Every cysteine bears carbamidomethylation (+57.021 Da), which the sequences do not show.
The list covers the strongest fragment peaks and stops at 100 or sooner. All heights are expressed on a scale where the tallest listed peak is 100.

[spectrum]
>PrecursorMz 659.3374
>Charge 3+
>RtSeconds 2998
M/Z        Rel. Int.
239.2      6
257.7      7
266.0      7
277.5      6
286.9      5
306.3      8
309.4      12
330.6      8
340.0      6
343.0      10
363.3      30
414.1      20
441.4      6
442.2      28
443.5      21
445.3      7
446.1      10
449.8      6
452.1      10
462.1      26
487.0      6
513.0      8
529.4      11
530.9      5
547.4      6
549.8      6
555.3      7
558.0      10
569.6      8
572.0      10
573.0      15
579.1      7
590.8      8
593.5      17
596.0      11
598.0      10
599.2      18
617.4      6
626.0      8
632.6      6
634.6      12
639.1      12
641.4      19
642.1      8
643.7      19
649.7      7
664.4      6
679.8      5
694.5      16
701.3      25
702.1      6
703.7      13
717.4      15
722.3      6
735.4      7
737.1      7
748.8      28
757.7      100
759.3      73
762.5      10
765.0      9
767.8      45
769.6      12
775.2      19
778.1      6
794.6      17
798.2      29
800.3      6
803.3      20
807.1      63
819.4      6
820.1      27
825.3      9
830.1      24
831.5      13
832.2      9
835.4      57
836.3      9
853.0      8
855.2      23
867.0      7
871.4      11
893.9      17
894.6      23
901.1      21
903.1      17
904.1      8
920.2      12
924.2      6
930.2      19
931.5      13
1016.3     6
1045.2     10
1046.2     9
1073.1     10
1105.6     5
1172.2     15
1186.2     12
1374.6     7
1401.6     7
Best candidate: AVEAAGADGISMINTLVGMR [99%]
Chemical formula: C82H142N24O28S2 | Calculated mass: 1974.9867 Da | Explained intensity: 33% | Bond coverage: 9 of 19 | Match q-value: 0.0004 | Organism: Trichococcus patagoniensis | Precursor neutral mass: 1974.990 Da
Interpreted peaks: y2 at 306.3; a5 at 414.1; b5 at 442.2; y8^2 at 452.1; y4 at 462.1; b15^2 at 701.3; y13^2 at 703.7; b16-H2O^2 at 748.8; b16^2 at 757.7; y15-NH3^2 or y15-H2O^2 at 759.3; y15^2 at 767.8; y16^2 at 803.3; b17^2 at 807.1; b10 at 855.2; b15 at 1401.6

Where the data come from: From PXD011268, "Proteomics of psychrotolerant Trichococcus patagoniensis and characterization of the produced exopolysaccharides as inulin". The material is from Trichococcus patagoniensis. Sample conditions: strain: DSM 18806T; material: cells; treatment: growth at 30 °C; extract: French press lysate, in-gel tryptic digest; fraction: gel slice c. The enzyme used for digestion was trypsin. The instrument in this experiment was LTQ Orbitrap; ions were fragmented by CID. Low-resolution MS/MS; allow 0.5 m/z on fragment masses.